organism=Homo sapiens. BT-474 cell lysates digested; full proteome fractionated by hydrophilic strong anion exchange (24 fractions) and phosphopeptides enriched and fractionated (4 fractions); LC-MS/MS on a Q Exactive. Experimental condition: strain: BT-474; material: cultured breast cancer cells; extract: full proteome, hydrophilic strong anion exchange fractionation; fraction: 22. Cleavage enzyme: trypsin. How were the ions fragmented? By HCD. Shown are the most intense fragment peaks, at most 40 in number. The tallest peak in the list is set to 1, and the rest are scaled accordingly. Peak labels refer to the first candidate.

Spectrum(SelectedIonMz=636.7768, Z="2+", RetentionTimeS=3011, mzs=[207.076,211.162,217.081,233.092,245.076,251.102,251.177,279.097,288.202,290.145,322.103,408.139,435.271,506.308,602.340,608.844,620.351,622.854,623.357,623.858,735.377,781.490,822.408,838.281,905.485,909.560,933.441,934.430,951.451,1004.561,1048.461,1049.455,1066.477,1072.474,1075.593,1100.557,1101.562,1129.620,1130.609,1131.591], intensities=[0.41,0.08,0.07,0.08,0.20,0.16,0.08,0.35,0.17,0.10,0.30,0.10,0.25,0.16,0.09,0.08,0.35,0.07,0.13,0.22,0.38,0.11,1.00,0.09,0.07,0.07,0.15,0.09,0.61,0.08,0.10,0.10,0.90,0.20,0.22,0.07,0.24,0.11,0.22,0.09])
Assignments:
m/z 288.202: y(2)+ +IR
m/z 435.271: y(3)+ +F
m/z 506.308: y(4)+ +A
m/z 620.351: y(5)+ +N
m/z 735.377: y(6)+ +D
m/z 822.408: y(7)+ +S
m/z 951.451: y(8)+ +E
m/z 1066.477: y(9)+ +D
m/z 207.076: b(1)+ +(+43.01)-Y
m/z 322.103: b(2)+ +D
m/z 838.281: b(7)+
m/z 933.441: y(8)-H2O+
m/z 934.430: y(8)-NH3+
m/z 1048.461: y(9)-H2O+
m/z 1049.455: y(9)-NH3+
m/z 217.081: internal ES
m/z 245.076: internal DE
Candidate: (+43.01)-YDESDNAFIR (near certain, 99%)
Modified residues: carbamylation on the N-terminus
Formula: C54H77N15O21
Calculated mass: 1271.5418 Da
Error: -2.2 ppm
Explained intensity: 64%
Bonds covered: 8 of 9
Protein match: Mitochondrial import inner membrane translocase subunit TIM44 (TIMM44, O43615)